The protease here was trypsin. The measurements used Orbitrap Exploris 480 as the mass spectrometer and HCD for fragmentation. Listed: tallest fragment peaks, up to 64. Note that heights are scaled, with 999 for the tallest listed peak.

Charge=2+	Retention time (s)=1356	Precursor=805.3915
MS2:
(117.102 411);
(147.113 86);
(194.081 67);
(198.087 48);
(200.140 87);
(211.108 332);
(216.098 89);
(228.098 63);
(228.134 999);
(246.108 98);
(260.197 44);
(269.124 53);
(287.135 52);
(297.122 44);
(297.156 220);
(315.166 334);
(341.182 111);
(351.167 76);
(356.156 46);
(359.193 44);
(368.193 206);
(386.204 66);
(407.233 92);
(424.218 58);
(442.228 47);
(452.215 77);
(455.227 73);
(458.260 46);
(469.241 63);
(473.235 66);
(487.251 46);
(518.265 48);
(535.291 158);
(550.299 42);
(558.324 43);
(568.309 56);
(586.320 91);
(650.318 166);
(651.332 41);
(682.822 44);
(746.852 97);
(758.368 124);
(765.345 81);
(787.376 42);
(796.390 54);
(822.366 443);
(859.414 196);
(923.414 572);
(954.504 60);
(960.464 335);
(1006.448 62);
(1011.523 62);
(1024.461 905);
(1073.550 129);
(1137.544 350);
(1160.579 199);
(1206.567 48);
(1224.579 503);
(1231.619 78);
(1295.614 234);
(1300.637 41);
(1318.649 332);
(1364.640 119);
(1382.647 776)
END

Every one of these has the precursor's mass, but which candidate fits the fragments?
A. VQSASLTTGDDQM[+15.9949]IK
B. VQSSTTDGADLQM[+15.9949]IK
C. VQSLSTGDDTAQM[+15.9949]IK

(A)
How many b and y ions does each candidate match? 19 for A, 8 for B and 8 for C.

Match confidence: 99%
Fragment assignments:
ion	m/z
b2	228.134
y9	1024.461
y13	1382.647
y8	923.414
y11	1224.579
y7	822.366
y10	1137.544
b10	960.464
b3	315.166
y13-CH4SO	1318.649
b2-NH3	211.108
y12	1295.614
b3-H2O	297.156
b4-H2O	368.193
y11-CH4SO	1160.579
y8-CH4SO	859.414
y5	650.318
y4	535.291
y10-CH4SO	1073.550
y7-CH4SO	758.368
y13-H2O	1364.640
int. SAS	246.108
y14-H2O 2+	746.852
y3	407.233
b6	586.320
int. QS	216.098
a2	200.140
y1	147.113
y6	765.345
y12-CH4SO	1231.619
b5-H2O	455.227
b5	473.235
b4	386.204
int. SAS-H2O	228.098
y9-H2O	1006.448
b6-H2O	568.309
prec-H2O 2+	796.390
int. QSA-H2O	269.124
int. QSA	287.135
int. QS-H2O	198.087
y4-NH3	518.265
y11-H2O	1206.567
y13-H2O 2+	682.822
int. SASL	359.193
y2	260.197
a6	558.324